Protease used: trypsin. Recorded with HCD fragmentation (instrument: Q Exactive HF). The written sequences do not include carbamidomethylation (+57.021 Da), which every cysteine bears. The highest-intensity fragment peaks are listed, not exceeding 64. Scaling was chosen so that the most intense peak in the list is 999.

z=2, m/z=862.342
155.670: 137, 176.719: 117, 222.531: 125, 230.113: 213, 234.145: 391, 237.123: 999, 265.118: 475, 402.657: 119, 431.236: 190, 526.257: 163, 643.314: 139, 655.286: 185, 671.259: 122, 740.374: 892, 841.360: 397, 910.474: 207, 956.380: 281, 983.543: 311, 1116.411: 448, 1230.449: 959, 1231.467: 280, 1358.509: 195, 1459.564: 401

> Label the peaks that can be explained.
| m/z | ion |
|---|---|
| 230.113 | internal TQ |
| 234.145 | y2 |
| 237.123 | a2 |
| 265.118 | b2 |
| 526.257 | y4 |
| 655.286 | y5 |
| 671.259 | y11-NH3++ |
| 841.360 | y7 |
| 956.380 | y8 |
| 1116.411 | y9 |
| 1230.449 | y10 |
| 1358.509 | y11 |
| 1459.564 | y12 |

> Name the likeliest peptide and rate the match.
{"TYTQNCDGEEYESK": "99%"}

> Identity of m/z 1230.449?
m/z: 1230.449 | Ion: y10 | Description: the last 10 residues (NCDGEEYESK), charge 1+